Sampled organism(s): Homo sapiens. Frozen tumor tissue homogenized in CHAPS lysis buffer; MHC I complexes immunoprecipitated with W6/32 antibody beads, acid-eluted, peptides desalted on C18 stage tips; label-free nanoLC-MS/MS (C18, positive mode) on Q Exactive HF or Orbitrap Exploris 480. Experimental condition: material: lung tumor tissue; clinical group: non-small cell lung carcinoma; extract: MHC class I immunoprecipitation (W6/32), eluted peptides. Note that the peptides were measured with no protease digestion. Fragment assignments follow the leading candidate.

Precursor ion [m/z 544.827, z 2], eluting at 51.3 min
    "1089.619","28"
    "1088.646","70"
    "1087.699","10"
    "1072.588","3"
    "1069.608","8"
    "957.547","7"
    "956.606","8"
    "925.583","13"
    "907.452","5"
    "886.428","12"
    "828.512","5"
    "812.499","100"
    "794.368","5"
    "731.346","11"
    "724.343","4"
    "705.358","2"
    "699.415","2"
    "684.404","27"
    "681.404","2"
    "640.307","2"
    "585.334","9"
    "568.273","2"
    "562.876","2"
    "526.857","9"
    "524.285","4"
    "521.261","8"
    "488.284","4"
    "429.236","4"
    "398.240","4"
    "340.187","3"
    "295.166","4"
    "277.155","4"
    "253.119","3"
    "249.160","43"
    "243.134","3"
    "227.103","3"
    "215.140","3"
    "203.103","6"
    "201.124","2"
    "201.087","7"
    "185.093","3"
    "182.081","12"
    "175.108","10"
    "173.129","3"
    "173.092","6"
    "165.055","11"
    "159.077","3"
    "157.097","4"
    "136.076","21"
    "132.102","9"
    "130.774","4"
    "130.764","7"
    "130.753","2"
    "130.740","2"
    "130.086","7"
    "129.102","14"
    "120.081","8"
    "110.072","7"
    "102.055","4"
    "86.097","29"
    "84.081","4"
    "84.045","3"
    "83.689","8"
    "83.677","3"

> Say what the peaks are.
immonium E-H2O (84.045), immonium K-NH3 (84.081), immonium L/I (86.097), immonium E (102.055), y1 (132.102), immonium Y (136.076), AE-CO internal (173.092), AE internal (201.087), y2-H2O (243.134), a2 (249.160), b2 (277.155), y7-NH3^2 (398.240), y4 (429.236), y5 (585.334), y6 (684.404), y7 (812.499), b7 (828.512), y8 (925.583), b8 (957.547), prec (1088.646)

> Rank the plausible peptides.
YIKVRPAEL
ID confidence: confident
Likely co-fragmented peptide: TTEVHPELY/2 at m/z 544.77, with y1 (182.081), b2 (203.103), y2 (295.166), y4 (521.261), b5 (568.273), b7 (794.368), y7 (886.428), b8 (907.452)